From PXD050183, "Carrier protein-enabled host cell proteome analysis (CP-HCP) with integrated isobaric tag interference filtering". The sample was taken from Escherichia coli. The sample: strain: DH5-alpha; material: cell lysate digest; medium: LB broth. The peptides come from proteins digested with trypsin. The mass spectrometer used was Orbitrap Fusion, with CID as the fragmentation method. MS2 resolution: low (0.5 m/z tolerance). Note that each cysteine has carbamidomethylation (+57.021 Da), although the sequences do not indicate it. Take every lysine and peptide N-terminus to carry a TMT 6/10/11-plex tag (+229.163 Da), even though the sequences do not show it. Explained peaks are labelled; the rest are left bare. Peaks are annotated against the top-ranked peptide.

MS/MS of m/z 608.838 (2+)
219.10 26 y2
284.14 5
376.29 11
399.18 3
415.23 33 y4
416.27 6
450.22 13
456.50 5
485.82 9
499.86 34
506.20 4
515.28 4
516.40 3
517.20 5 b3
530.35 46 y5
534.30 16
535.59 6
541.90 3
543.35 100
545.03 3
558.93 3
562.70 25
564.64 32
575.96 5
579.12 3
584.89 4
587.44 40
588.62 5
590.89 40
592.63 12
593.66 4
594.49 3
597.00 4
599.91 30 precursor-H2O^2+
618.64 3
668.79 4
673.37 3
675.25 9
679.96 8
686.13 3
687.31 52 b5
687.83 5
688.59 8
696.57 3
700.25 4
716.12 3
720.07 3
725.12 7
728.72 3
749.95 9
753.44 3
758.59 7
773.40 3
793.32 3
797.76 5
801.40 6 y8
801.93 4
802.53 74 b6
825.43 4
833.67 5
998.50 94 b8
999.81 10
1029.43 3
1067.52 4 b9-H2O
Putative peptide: DATGIDPVSL
Estimated probability: 0.99
Close rivals: n/a
Modifications: only the fixed ones | Formula: C50[13C]4H90N11[15N]O19 | Theoretical neutral mass: 1215.6550 Da | Explained intensity: 41% | Bond coverage: 5 of 9 | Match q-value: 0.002 | Observed mass: 1215.661 Da | Residues the ladder does not order: D1-A2, G4-I5, P7-V8, S9-L10